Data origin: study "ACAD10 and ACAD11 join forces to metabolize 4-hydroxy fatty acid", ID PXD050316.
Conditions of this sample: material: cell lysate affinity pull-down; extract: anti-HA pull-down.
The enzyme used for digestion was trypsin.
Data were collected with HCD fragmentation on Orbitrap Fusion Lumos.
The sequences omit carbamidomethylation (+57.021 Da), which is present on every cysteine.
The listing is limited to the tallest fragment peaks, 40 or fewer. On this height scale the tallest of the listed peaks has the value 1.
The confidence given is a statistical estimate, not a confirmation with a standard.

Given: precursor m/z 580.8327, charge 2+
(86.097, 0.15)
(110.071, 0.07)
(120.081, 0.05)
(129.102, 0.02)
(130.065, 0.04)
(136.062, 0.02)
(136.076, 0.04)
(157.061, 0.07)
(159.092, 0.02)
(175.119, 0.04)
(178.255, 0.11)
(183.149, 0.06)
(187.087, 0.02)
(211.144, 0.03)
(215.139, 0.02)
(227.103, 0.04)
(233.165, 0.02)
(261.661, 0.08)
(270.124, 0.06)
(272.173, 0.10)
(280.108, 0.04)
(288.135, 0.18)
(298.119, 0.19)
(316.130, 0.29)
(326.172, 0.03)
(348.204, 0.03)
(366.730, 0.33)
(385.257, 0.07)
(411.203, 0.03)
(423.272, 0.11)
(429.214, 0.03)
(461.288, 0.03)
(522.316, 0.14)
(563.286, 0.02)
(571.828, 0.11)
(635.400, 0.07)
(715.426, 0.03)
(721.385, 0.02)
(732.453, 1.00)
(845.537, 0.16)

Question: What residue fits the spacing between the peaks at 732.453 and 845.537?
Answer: For a gap of 113.084, the match is leucine or isoleucine (L/I), with residue mass 113.084.

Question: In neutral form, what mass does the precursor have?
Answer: The m/z less the proton mass (1.00728), all multiplied by 2, is 1159.651 Da.

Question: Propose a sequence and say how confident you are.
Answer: EWLPLHLPR - secure

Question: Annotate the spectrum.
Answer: 86.097 Imm-L/I, 110.071 Imm-H, 159.092 Imm-W, 175.119 y1, 183.149 int. LP-CO, 211.144 int. LP, 261.661 y4²⁺, 272.173 y2, 288.135 a2, 298.119 b2-H2O, 316.130 b2, 348.204 int. PLH, 366.730 y6²⁺, 385.257 y3, 411.203 b3-H2O, 423.272 y7²⁺, 429.214 b3, 461.288 int. LPLH, 522.316 y4, 571.828 prec-H2O²⁺, 635.400 y5, 715.426 y6-NH3, 732.453 y6, 845.537 y7

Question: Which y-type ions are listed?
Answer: y1, y2, y3, y4, y5, y6 and y7.

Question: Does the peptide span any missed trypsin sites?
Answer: Count: 0.

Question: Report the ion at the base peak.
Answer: Identity of m/z 732.453: y6 - the last 6 residues (PLHLPR), charge 1+.

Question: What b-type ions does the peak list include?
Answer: b2 and b3.